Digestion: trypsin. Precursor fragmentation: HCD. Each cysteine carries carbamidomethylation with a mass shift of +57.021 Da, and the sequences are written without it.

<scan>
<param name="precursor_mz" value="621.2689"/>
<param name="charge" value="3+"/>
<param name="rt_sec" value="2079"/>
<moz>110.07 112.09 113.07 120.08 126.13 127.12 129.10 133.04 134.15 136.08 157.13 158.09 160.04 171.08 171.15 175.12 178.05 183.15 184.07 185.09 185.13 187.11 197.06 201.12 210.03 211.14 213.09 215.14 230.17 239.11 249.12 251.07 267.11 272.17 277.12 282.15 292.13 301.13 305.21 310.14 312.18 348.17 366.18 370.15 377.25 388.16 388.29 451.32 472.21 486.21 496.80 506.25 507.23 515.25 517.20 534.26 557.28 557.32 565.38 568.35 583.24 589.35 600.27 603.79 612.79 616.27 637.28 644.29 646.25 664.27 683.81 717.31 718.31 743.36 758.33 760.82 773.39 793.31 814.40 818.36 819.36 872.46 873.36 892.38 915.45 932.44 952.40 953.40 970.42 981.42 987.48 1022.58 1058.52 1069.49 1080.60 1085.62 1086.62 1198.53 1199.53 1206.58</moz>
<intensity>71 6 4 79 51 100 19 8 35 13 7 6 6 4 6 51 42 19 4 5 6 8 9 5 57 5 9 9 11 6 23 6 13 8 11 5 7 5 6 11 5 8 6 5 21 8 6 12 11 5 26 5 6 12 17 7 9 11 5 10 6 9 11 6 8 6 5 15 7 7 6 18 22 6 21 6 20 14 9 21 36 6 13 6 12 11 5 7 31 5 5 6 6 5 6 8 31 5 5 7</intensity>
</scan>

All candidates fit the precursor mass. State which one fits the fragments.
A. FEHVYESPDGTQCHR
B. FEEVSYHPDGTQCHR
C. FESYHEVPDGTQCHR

Best fit: C
Matches among the b and y ions: 9 for A, 9 for B and 13 for C.

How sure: secure, 99%
Explained peaks: 175.12 is y(1) +R, 312.18 is y(2) +H, 472.21 is y(3) +C, 600.27 is y(4) +Q, 758.33 is y(6) +GT, 873.36 is y(7) +D, 970.42 is y(8) +P, 1069.49 is y(9) +V, 1198.53 is y(10) +E, 277.12 is b(2) +FE, 664.27 is b(5) +SYH, 793.31 is b(6) +E, 892.38 is b(7) +V, 158.09 is y(1)-NH3, 583.24 is y(4)-NH3, 952.40 is y(8)-H2O, 953.40 is y(8)-NH3, 486.21 is b(8)-H2O++, 249.12 is a(2), 348.17 is HEV-H2O internal, 366.18 is HEV internal, 370.15 is SYH-H2O internal, 388.16 is SYH internal, 517.20 is ESYH internal, 110.07 is imm(H), 112.09 is imm(R-NH3), 120.08 is imm(F), 133.04 is imm(C(cam)), 136.08 is imm(Y), 1199.53 is y(10) iso1